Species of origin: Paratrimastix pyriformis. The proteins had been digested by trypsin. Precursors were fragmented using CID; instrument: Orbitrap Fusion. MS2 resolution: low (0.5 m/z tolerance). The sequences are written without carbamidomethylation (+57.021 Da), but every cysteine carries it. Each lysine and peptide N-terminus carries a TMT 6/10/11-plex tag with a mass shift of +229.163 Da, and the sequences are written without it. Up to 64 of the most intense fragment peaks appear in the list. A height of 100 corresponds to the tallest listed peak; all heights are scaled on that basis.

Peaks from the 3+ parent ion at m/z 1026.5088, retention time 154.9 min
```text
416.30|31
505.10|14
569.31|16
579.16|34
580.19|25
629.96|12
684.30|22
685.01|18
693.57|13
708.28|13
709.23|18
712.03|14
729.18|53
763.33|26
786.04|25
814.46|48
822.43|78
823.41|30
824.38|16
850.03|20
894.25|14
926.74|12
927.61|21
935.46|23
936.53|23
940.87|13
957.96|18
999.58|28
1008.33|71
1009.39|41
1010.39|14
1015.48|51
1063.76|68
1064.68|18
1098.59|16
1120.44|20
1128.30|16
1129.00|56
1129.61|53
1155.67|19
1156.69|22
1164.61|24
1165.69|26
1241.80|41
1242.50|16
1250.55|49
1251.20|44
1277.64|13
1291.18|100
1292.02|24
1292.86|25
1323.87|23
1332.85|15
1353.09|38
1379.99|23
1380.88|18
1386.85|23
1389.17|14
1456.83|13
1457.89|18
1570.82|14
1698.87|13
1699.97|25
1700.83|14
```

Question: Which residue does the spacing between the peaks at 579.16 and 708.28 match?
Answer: Taking the difference yields 129.12, in agreement with glutamate (E), residue mass 129.04.

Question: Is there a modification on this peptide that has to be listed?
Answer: None.

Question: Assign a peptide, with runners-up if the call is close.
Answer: EVFGNMTFTEALESQTQINEYLQR [high, 99%]

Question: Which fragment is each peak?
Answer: 822.43 -> y6 | 1008.33 -> b16^2 or b7 | 1063.76 -> y8 | 1129.00 -> b18^2 | 1250.55 -> b20^2 | 579.16 -> y4 | 416.30 -> y3 | 823.41 -> y6 iso1 | 1292.86 -> y10 | 1164.61 -> y9 | 935.46 -> y7 | 850.03 -> b13^2 | 1155.67 -> b8 | 1064.68 -> y8 iso1 | 957.96 -> b15^2 | 1698.87 -> b13 | 693.57 -> b10^2 | 708.28 -> y5 | 1456.83 -> b11